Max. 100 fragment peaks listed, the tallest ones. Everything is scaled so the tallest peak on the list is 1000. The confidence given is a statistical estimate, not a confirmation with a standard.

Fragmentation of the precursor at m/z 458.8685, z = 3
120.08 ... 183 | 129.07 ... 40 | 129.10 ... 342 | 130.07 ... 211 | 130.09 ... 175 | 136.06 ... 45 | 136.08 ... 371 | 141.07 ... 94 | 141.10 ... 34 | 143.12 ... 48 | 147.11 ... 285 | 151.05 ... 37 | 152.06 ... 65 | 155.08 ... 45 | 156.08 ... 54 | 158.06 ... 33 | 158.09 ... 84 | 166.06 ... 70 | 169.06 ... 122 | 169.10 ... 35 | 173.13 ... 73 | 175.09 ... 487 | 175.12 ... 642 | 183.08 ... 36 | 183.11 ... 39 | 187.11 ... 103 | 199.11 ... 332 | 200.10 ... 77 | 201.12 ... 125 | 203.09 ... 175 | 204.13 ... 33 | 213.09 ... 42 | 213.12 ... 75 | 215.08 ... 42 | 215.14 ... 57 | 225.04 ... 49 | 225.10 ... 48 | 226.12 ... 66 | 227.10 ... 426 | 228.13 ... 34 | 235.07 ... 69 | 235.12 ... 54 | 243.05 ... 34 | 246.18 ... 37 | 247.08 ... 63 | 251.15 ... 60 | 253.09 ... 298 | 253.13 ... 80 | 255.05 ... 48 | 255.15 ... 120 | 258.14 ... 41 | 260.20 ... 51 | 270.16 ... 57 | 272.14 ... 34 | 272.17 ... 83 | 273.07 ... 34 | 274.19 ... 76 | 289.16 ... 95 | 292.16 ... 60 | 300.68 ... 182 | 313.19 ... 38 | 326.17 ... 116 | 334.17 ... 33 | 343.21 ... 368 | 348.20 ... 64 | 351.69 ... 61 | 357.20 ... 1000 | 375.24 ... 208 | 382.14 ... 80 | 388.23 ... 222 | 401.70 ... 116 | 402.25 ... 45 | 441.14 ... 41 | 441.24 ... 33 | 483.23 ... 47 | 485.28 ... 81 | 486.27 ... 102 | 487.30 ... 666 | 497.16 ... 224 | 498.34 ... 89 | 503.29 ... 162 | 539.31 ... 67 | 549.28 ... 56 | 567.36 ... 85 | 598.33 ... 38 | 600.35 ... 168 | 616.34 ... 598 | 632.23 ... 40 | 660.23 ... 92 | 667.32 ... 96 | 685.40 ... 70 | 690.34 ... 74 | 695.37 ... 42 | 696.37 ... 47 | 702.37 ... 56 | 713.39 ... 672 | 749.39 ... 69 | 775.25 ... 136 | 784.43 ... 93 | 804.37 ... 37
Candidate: DHEDYDPQTVR
Match probability: 99%
Also possible: none found
Mods: none
Calculated mass: 1373.5848 Da
Error: -0.8 ppm
Backbone bonds with an ion: 9 of 10
Measured neutral mass: 1373.584 Da
Stretches of unproven order: D1-H2
Peak assignments: 136.08 immonium Y | 158.09 y1-NH3 | 175.12 y1 | 225.10 a2 | 253.09 b2 | 274.19 y2 | 292.16 y5-NH3++ | 300.68 y5++ | 375.24 y3 | 382.14 b3 | 485.28 y4-H2O | 486.27 y4-NH3 | 497.16 b4 | 503.29 y4 | 600.35 y5 | 632.23 a5 | 660.23 b5 | 775.25 b6

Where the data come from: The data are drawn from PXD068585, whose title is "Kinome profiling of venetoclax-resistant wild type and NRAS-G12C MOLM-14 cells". Source species: Homo sapiens. Conditions of this sample: strain: MOLM-14; material: cells; genotype: NRAS G12C; extract: multiplexed kinase inhibitor bead enrichment. Protease used: trypsin. Peptides were fragmented with HCD and the spectra were recorded on Q Exactive HF.